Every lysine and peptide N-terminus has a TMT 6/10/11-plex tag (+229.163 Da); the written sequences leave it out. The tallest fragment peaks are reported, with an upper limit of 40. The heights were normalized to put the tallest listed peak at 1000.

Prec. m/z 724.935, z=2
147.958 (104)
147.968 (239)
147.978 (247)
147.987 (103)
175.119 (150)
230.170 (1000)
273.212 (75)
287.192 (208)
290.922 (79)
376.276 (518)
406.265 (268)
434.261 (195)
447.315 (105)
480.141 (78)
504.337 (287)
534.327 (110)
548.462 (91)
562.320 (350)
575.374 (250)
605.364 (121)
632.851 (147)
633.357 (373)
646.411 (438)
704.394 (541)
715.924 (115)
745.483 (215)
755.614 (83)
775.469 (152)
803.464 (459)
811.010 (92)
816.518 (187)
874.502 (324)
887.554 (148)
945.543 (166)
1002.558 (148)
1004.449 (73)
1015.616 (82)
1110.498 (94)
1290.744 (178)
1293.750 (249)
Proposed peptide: GFQAAVAAGAK
Confidence: 0.99
Elemental formula: C60[13C]8H111N15[15N]2O17
Intensity explained: 75%
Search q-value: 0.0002
Protein match: Hydroxymethylglutaryl-CoA lyase, mitochondrial (HMGCL, A0A8C0LXZ1)
Species: Canis lupus
Peak labels:
376.276  y1+
447.315  y2+
504.337  y3+
575.374  y4+
646.411  y5+
745.483  y6+
816.518  y7+
887.554  y8+
1015.616  y9+
287.192  b1+
434.261  b2+
562.320  b3+
633.357  b4+
704.394  b5+
803.464  b6+
874.502  b7+
945.543  b8+
1002.558  b9+
406.265  a2+
534.327  a3+
605.364  a4+
775.469  a6+
230.170  whole tag

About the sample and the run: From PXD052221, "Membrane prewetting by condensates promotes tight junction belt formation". Species of origin: Canis lupus familiaris. Recorded for this sample: strain: MDCK-II. The peptides come from proteins digested with trypsin. These spectra were measured on Orbitrap Fusion Lumos.